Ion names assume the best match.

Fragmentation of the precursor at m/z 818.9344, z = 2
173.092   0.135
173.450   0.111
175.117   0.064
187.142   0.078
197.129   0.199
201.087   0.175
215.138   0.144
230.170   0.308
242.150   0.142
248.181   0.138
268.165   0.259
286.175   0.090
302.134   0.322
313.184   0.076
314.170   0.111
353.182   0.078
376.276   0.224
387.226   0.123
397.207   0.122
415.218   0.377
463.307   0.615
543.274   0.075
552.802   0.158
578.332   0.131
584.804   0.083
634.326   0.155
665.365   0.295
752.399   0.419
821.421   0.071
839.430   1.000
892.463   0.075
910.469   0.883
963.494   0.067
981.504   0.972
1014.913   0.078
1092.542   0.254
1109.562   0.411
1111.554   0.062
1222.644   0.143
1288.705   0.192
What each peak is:
376.276 → y1 +K[TMT6plex]
463.307 → y2 +S
578.332 → y3 +D
665.365 → y4 +S
752.399 → y5 +S
839.430 → y6 +S
910.469 → y7 +A
981.504 → y8 +A
1109.562 → y9 +Q
1222.644 → y10 +L
215.138 → b2 +IT
286.175 → b3 +A
415.218 → b4 +E
821.421 → y6-18
892.463 → y7-18
963.494 → y8-18
1092.542 → y9-17
197.129 → b2-18
268.165 → b3-18
397.207 → b4-18
187.142 → a2
387.226 → a4
173.092 → internal-TA
201.087 → internal-AE
242.150 → internal-LQ
302.134 → internal-TAE
313.184 → internal-LQA
314.170 → internal-AEL
230.170 → cleaved tag
ID: ITAELQAASSSDSK[TMT6plex]
Confidence: firm, 99%
Lower-ranked matches: none
Molecular formula: C65[13C]4H118N17[15N]O27; Intensity explained: 87%; Precursor neutral mass: 1635.854 Da; Order not shown by the fragments: I1-T2

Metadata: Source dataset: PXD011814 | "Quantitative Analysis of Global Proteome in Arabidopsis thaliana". Species sampled: Arabidopsis thaliana. The proteins had been digested by trypsin. For these measurements the instrument was Q Exactive and fragmentation was done by HCD.